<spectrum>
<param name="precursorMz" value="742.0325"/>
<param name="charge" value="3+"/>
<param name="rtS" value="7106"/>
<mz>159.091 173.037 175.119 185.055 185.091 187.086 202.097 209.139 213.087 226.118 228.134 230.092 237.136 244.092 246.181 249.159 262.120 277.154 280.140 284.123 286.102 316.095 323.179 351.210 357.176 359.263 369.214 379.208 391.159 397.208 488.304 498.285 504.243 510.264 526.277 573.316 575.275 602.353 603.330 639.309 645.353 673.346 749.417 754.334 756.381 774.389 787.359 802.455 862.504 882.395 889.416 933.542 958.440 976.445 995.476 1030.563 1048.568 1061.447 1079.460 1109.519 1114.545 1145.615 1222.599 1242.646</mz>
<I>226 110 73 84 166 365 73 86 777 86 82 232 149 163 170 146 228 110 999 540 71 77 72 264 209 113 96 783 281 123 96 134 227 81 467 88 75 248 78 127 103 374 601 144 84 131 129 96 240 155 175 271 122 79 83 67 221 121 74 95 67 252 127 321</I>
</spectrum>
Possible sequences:
  AAHVFFTDSCPDALFNELVK: 99%
Modified residues: none; Chemical formula: C102H150N24O30S; Calculated mass: 2223.0670 Da; Precursor error: +3.9 ppm; Matched intensity: 71%; Bond coverage: 16 of 19; From protein: Syntaxin binding protein 1 (STXBP1, A0ABI8ALC4); Taxon: Felis catus; Precursor neutral mass: 2223.076 Da; Order taken from the database: A1-H3, V19-K20
Peak identities: 246.181 y2+, 359.263 y3+, 488.304 y4+, 602.353 y5+, 749.417 y6+, 862.504 y7+, 933.542 y8+, 1048.568 y9+, 1145.615 y10+, 573.316 y10++, 280.140 b3+, 379.208 b4+, 526.277 b5+, 673.346 b6+, 774.389 b7+, 889.416 b8+, 976.445 b9+, 1079.460 b10+, 1030.563 y9-H2O+, 756.381 b7-H2O+, 958.440 b9-H2O+, 1061.447 b10-H2O+, 498.285 a5+, 645.353 a6+, 185.091 PD-CO internal, 209.139 HV-CO internal, 213.087 PD internal, 237.136 HV internal, 244.092 NE internal, 262.120 FN internal, 284.123 PDA internal, 316.095 CPD internal, 357.176 NEL internal, 391.159 FNE internal, 397.208 PDAL internal, 504.243 LFNE internal

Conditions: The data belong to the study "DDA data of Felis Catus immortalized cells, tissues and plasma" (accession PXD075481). Organism: Felis catus. Experimental condition: material: brain tissue; health: healthy. The proteins had been digested by trypsin. Peptides were fragmented with HCD and the spectra were recorded on Q Exactive HF.